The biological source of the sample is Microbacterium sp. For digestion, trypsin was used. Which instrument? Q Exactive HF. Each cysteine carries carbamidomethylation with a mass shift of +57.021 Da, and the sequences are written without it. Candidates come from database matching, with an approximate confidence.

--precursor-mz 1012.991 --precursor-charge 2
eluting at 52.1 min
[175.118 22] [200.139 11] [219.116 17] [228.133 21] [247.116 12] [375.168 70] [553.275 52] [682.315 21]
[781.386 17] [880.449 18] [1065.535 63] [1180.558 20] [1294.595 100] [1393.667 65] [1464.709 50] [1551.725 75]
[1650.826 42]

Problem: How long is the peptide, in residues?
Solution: Number of residues: 19.

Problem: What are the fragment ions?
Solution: 175.118 is y1, 553.275 is y5, 682.315 is y6, 781.386 is y7, 880.449 is y8, 1065.535 is y10, 1180.558 is y11, 1294.595 is y12, 1393.667 is y13, 1464.709 is y14, 1551.725 is y15, 1650.826 is y16, 228.133 is b2, 375.168 is b3, 200.139 is a2

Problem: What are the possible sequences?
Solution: NLM[Oxidation]VSAVNDGQVVEGGYTR
Chance of being right: 0.99
Competing matches: -

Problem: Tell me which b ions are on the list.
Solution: b2 and b3.

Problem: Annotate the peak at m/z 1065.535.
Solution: m/z 1065.535 = y10; the last 10 residues (GQVVEGGYTR), charge 1+.